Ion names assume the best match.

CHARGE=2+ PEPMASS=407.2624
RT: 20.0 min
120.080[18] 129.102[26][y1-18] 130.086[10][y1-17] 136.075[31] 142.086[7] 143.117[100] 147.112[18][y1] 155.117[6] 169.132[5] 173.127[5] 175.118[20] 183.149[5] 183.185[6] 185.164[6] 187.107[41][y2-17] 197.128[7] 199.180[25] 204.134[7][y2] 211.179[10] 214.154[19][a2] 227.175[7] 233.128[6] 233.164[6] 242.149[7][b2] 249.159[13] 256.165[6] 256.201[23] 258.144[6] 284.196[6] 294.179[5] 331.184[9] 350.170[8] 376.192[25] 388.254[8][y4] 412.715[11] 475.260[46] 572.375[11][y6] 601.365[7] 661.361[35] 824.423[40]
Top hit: (cam)-AIALALGK [70%]
Measured neutral mass: 812.510 Da

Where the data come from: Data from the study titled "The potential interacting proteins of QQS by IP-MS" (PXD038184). Organism: Arabidopsis thaliana. Sample details: material: anthers; time: flower stage 12-15; extract: immunoprecipitate. The enzyme used for digestion was trypsin. Spectra were acquired by HCD fragmentation; the instrument was LTQ.